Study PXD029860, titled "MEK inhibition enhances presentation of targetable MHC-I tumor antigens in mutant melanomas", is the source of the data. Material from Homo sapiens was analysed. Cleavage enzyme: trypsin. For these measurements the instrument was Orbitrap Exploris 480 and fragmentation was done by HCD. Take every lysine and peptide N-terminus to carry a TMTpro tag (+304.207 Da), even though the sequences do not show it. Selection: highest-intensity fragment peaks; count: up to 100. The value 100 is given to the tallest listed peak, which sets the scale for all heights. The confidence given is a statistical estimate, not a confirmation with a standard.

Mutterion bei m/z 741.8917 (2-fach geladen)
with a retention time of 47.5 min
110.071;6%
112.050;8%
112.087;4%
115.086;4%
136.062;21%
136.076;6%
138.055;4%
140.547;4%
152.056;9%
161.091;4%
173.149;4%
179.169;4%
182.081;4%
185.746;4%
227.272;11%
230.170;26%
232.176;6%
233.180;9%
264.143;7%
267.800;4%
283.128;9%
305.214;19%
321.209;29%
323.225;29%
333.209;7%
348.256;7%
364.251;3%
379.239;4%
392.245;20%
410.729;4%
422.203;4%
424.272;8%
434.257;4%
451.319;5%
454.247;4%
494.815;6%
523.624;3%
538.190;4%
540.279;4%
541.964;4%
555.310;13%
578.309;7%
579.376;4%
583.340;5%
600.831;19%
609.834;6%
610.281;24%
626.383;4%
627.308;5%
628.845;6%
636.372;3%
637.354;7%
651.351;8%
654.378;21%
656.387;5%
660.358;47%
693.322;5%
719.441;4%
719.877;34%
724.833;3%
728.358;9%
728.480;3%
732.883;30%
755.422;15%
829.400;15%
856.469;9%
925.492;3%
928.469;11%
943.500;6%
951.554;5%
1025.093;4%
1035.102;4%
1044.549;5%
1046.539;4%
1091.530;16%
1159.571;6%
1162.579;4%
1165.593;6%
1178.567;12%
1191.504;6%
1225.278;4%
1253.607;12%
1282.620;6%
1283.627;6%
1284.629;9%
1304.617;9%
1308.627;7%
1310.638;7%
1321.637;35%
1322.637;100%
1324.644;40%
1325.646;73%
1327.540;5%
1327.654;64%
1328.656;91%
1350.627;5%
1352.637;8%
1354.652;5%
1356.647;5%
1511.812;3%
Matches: {"SYVTTSTRTY": "99%"}
Monoisotopic mass: 1481.7687 Da
Precursor mass error: +0.1 ppm
Explained intensity: 24%
Backbone bonds with an ion: 9 of 9
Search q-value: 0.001
Source protein: Vimentin (VIM, P08670)
Position in protein: 29-38
Species: Homo sapiens
Precursor neutral mass: 1481.769 Da
Assignments: 112.087 Imm-R-NH3; 136.076 Imm-Y; 182.081 y1; 283.128 y2; 305.214 intact tag; 364.251 a1; 392.245 b1; 422.203 y3-NH3; 540.279 y4; 555.310 b2; 600.831 b8++; 610.281 y5-NH3; 626.383 a3; 627.308 y5; 636.372 b3-H2O; 651.351 b9++; 654.378 b3; 728.358 y6; 732.883 parent-H2O++; 755.422 b4; 829.400 y7; 856.469 b5; 925.492 b6-H2O; 928.469 y8; 943.500 b6; 1044.549 b7; 1091.530 y9